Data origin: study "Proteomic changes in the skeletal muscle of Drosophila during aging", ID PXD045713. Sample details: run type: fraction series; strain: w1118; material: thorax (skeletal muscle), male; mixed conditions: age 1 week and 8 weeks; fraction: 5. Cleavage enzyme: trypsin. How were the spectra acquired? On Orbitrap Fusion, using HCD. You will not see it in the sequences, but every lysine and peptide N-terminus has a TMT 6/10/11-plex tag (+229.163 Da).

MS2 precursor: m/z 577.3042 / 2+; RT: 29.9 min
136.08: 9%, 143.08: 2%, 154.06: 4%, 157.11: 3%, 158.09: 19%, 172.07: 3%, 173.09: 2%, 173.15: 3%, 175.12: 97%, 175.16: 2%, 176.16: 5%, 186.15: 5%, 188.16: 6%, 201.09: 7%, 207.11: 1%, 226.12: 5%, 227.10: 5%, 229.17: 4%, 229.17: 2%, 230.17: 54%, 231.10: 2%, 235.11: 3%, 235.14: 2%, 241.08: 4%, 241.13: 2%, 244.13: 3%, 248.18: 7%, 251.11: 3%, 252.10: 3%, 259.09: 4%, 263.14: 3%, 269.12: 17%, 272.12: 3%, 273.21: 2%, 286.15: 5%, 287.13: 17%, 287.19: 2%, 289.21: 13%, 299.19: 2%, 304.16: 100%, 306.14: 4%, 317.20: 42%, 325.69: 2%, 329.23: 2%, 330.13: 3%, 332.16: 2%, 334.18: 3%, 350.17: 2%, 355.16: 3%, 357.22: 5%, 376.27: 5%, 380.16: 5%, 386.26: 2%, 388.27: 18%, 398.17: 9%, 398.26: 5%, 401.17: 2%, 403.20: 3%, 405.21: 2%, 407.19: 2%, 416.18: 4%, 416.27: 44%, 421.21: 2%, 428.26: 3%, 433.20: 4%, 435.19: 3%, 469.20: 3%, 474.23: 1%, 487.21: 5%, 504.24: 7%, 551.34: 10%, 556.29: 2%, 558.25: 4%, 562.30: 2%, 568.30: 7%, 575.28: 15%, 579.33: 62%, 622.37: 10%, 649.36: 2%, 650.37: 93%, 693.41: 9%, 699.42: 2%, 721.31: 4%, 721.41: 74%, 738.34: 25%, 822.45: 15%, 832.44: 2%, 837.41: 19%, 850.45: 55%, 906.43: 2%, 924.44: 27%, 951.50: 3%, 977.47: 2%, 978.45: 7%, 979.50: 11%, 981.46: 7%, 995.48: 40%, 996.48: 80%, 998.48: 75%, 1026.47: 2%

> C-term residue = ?
Arginine (R)

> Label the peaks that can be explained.
136.08 (imm(Y)); 143.08 (int. AA); 157.11 (y1-H2O); 158.09 (y1-NH3); 173.09 (int. AE-CO); 175.12 (y1); 201.09 (int. AE); 207.11 (int. YA-CO); 230.17 (whole tag); 231.10 (int. EE-CO); 235.11 (int. YA); 235.14 (int. VY-CO); 241.08 (int. EE-H2O); 259.09 (int. EE); 263.14 (int. VY); 272.12 (int. AAE); 286.15 (y2-H2O); 287.13 (y2-NH3); 289.21 (a1); 304.16 (y2); 306.14 (int. YAA); 317.20 (b1); 330.13 (int. AEE); 334.18 (int. VYA); 388.27 (a2); 398.26 (b2-H2O); 401.17 (int. AAEE); 405.21 (int. VYAA); 416.18 (y3-NH3); 416.27 (b2); 433.20 (y3); 435.19 (int. YAAE); 487.21 (y4-NH3); 504.24 (y4); 551.34 (a3); 558.25 (y5-NH3); 568.30 (parent-H2O(2+)); 575.28 (y5); 579.33 (b3); 622.37 (a4); 650.37 (b4); 693.41 (a5); 721.31 (y6-NH3); 721.41 (b5); 738.34 (y6); 822.45 (a6); 832.44 (b6-H2O); 837.41 (y7); 850.45 (b6); 951.50 (a7); 979.50 (b7)

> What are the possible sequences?
SVYAAEER - high

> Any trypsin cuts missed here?
Missed sites: 0.

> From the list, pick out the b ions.
b1, b2, b3, b4, b5, b6 and b7.

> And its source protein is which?
Muscle LIM protein 1 (Mlp60A, P53777), residues 17 to 24; number of other genes with the same peptide: 1.

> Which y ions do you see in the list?
y1, y2, y3, y4, y5, y6 and y7.